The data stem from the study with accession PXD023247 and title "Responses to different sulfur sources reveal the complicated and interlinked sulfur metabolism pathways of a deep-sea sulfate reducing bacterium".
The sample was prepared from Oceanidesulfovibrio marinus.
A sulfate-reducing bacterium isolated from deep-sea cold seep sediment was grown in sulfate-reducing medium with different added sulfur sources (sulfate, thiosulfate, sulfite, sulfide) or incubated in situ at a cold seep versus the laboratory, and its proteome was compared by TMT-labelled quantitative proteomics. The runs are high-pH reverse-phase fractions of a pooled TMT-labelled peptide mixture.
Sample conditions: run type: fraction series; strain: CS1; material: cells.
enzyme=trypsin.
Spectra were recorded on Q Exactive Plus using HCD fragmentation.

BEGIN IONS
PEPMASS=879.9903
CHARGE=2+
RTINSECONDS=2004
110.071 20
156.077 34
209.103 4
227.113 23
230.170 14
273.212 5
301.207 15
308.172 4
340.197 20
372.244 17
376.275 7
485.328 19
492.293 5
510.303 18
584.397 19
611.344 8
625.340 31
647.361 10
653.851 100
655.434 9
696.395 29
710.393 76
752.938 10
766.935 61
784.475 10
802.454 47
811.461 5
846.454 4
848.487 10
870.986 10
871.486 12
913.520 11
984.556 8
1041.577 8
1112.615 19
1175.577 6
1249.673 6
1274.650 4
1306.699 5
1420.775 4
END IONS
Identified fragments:
* 110.07 = immonium H
* 156.08 = y1
* 209.10 = y2-H2O
* 227.11 = y2
* 230.17 = intact tag
* 273.21 = a1
* 301.21 = b1
* 308.17 = internal-HGI
* 340.20 = y3
* 372.24 = b2
* 485.33 = b3
* 510.30 = y5
* 584.40 = b4
* 625.34 = b11²⁺
* 647.36 = y6
* 653.85 = b12²⁺
* 655.43 = b5
* 710.39 = b13²⁺
* 766.94 = b14²⁺
* 784.48 = b6
* 802.45 = b15²⁺
* 846.45 = y9
* 870.99 = p-H2O²⁺
* 871.49 = p-H2O²⁺ iso1
* 913.52 = b7
* 984.56 = b8
* 1041.58 = b9
* 1112.62 = b10
* 1175.58 = y12
* 1249.67 = b11
* 1274.65 = y13
* 1306.70 = b12
Likeliest peptide: (+229.16)-AALVAEEAGAHGIIAH [99%]
PTMs: a TMT 6/10/11-plex tag on the N-terminus
Precursor error: +1.9 ppm
Protein: Pyridoxine 5'-phosphate synthase (pdxJ, A0A6P1ZJU8)
Residues: 28-43
Stretches of unproven order: none